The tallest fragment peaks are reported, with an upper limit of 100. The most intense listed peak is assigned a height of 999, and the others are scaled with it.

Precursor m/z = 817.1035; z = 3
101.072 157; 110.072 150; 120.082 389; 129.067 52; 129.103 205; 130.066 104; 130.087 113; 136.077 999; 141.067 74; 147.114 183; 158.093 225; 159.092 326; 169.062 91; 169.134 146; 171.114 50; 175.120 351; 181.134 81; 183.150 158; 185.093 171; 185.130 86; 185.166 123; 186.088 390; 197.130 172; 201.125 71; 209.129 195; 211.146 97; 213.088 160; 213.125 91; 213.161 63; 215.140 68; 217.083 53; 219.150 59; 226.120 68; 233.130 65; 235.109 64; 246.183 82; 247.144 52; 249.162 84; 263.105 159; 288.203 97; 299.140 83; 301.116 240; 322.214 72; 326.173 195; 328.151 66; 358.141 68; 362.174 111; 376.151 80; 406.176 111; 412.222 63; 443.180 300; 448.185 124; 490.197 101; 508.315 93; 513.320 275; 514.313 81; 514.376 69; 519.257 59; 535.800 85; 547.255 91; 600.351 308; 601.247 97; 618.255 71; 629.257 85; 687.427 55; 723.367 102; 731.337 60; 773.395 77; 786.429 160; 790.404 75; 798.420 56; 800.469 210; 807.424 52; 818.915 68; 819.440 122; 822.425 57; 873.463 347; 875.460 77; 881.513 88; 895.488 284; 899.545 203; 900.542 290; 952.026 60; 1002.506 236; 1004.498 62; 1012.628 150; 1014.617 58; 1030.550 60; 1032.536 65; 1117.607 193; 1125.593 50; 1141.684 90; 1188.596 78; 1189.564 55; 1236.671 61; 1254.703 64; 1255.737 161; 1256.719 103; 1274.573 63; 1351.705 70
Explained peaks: y1 (147.114); y2 (246.183); y4 (508.315); y15²⁺ (895.488); y16²⁺ (952.026); b2 (186.088); b3 (301.116); b4 (448.185); b5 (547.255); y1-H2O (129.103); y1-NH3 (130.087); b2-NH3 (169.062); a2 (158.093); a5 (519.257); internal PVE (326.173); internal DFV (362.174); imm Q (101.072); imm H (110.072); imm F (120.082); imm Y (136.077)
Sequences that fit:
* NADFVIPVEIDNQIHHVYVVK	0.99
Modified residues: none | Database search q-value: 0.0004 | Protein: Phosphatase (CAALFM_C300570CA, Q5A7R0) | Neutral mass: 2448.289 Da | Residues whose order the peaks leave open: N1-A2, P7-V17, Y18-V19

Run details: Organism(s): Candida albicans. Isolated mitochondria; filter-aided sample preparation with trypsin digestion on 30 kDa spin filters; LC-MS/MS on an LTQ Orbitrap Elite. Experimental condition: material: isolated mitochondria; extract: FASP trypsin digest. Cleavage enzyme: trypsin. Which instrument and fragmentation? LTQ Orbitrap Elite and HCD.